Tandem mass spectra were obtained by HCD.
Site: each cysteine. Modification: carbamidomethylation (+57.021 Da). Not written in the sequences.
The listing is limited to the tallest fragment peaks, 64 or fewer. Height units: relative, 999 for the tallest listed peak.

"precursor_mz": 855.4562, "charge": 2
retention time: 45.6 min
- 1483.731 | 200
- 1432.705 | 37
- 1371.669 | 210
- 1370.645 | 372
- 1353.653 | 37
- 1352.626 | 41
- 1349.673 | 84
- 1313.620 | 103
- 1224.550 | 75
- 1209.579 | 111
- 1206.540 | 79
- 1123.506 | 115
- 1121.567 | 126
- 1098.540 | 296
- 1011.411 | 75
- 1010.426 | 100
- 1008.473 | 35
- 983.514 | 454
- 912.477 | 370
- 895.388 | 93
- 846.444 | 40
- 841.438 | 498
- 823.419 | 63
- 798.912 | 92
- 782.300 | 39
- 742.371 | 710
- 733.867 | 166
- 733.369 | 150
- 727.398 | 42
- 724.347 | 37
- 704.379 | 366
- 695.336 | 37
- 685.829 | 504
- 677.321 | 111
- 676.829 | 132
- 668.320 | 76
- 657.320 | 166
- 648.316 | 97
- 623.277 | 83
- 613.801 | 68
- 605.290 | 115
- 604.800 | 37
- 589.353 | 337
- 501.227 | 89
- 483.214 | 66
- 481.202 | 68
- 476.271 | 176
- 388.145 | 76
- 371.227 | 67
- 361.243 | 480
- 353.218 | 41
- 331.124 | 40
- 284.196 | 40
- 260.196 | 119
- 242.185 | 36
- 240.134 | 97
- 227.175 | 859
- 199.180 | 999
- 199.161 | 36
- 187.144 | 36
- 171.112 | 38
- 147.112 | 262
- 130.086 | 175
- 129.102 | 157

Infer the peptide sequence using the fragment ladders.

The precursor, m/z 855.4562 with charge state 2+, has neutral mass 1708.898 Da.

y series, read from the C-terminus, beginning at water plus a proton (19.018):
y1 147.112: +128.094 = K
y2 260.196: +113.084 = L/I
y3 361.243: +101.047 = T
y4 476.271: +115.028 = D
y5 589.353: +113.082 = L/I
y6 704.379: +115.026 = D
y7 841.438: +137.059 = H
y8 912.477: +71.039 = A
y9 983.514: +71.037 = A
y10 1098.540: +115.026 = D
y12 1313.620: +215.080 = a gap that could be N + T, or Q + S
y13 1370.645: +57.025 = G
y14 1483.731: +113.086 = L/I
Remainder from the last y ion to MH+: 226.17 = tentatively L/I + L/I

b ladder as read from the N-terminus, with a proton (1.007) as the base:
b2 227.175: +226.168 = tentatively L/I + L/I
b(n) 727.398: +500.223 = residues left unassigned
b(n) 1349.673: +622.275 = residues left unassigned
Last b -> MH+ - H2O (whole peptide): 342.22 = residues left unassigned

Putting the steps together: [226.168]LG[215.080]DAAHDLDTLK. This is not a full sequence. Any L could be I.

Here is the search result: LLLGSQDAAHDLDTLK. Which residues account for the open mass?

LL accounts for the 226.168 gap (calc. 226.168).
SQ accounts for the 215.080 gap (calc. 215.091).
The peptide's calculated mass is 1708.900 Da.

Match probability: 99%
Annotation:
y1-H2O: 129.10
y1-NH3: 130.09
y1: 147.11
LG internal: 171.11
a2: 199.18
b2: 227.18
y2-H2O: 242.19
y2: 260.20
LLG internal: 284.20
SQD internal: 331.12
y3: 361.24
LLGS internal: 371.23
GSQD internal: 388.15
y4: 476.27
HDLD internal: 481.20
y5: 589.35
y11-H2O 2+: 604.80
y11-NH3 2+: 605.29
y11 2+: 613.80
y12-H2O 2+: 648.32
y12 2+: 657.32
y13-H2O 2+: 676.83
y13-NH3 2+: 677.32
y13 2+: 685.83
y6: 704.38
b7: 727.40
y14-H2O 2+: 733.37
y14-H2O 2+ 13C: 733.87
y14 2+: 742.37
y15 2+: 798.91
y7: 841.44
precursor-H2O 2+: 846.44
y8: 912.48
y9: 983.51
y10: 1098.54
y11-NH3: 1209.58
y12: 1313.62
b13: 1349.67
y13: 1370.65
b14-H2O: 1432.71
y14: 1483.73